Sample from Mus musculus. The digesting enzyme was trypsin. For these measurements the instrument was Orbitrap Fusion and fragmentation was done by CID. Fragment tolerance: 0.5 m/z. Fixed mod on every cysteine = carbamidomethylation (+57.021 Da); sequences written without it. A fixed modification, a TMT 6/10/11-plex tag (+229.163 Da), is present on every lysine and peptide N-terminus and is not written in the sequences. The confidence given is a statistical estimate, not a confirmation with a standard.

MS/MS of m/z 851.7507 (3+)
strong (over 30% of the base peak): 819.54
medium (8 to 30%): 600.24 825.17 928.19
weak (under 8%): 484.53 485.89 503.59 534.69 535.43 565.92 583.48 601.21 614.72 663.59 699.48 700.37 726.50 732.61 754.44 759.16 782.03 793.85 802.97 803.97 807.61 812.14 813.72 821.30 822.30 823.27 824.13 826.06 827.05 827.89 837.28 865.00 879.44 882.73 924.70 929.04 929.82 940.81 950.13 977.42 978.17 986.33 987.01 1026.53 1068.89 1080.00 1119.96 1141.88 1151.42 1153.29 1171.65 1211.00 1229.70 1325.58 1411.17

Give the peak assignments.
y6 at 600.24, b12 2+ at 928.19, b11-H3PO4 2+ at 822.30, b12-H3PO4 2+ at 879.44, prec-H3PO4 3+ at 819.54, y6 M+1 at 601.21

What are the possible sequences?
QGS(+79.97)KECPGCAQLVPGPSSR
Assignment confidence: very high

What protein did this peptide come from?
NMDA receptor synaptonuclear signaling and neuronal migration factor (Nsmf, Q99NF2), residues 164 to 182.